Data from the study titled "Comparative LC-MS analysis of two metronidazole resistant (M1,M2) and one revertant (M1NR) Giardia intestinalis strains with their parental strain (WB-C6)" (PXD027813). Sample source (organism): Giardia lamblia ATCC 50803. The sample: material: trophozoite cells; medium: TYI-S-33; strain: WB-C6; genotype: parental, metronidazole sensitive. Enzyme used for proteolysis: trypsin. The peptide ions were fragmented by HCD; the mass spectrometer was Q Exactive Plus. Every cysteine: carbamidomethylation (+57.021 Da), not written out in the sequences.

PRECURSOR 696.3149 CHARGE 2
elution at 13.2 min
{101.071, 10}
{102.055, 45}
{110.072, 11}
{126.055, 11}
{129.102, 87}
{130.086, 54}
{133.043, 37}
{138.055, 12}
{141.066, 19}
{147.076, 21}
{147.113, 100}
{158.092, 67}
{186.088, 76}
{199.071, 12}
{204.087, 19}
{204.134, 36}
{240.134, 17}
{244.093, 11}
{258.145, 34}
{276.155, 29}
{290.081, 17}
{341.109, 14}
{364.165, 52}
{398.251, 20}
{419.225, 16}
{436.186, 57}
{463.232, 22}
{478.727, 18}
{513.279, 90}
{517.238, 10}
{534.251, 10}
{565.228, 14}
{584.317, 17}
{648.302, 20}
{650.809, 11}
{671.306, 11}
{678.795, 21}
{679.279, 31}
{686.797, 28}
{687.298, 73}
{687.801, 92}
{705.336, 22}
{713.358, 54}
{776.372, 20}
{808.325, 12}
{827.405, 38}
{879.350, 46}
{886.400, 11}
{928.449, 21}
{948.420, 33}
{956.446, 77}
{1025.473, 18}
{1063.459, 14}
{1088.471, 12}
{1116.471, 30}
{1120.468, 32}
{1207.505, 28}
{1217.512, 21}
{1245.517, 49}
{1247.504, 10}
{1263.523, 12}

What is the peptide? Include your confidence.
1. RLQDAENECEK (prob. 0.99)

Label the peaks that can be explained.
101.071 → immonium Q
102.055 → immonium E
129.102 → y1-H2O
130.086 → y1-NH3
133.043 → immonium C(cam)
147.113 → y1
244.093 → internal QD
258.145 → y2-H2O
276.155 → y2
290.081 → internal EC
398.251 → b3
436.186 → y3
478.727 → b8 2+
513.279 → b4
565.228 → y4
584.317 → b5
679.279 → y5
687.801 → precursor-NH3 2+
713.358 → b6
827.405 → b7
879.350 → y7
928.449 → a8
956.446 → b8
1116.471 → b9
1217.512 → y10-H2O
1245.517 → b10

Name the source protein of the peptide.
Ankyrin repeat protein 1 (GL50803_0041212, A0A644EYT1, Giardia intestinalis), residues 1406 to 1416.

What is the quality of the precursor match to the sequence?
The error is +0.4 ppm, given a calculated m/z of 696.3146.